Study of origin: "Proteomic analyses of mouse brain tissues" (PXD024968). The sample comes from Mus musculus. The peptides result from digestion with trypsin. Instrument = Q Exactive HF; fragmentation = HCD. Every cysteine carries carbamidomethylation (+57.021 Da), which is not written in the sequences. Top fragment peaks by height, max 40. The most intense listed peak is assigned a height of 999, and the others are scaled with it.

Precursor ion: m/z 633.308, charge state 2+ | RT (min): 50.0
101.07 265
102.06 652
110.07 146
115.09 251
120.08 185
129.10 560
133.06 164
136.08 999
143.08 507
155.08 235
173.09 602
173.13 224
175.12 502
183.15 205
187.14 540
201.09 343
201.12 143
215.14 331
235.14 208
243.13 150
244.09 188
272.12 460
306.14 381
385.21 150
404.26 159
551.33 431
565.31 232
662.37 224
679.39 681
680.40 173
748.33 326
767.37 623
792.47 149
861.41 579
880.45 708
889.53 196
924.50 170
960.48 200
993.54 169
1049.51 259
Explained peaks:
Imm-E	102.06
a2	115.09
Imm-Y	136.08
b2	143.08
y1	175.12
b3	306.14
y6	748.33
y7	861.41
b9	960.48
Proposed sequence: AAYVLDTPEMR - 90%
Mods: none; Calculated mass: 1264.6122 Da; Explained intensity: 32%; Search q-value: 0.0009; Order taken from the database: D6-E9
Probable co-eluting peptide: AAEILSDNIYR (2+), giving b3 272.12, b4 385.21, y4 565.31, y6 767.37, y7 880.45, y8 993.54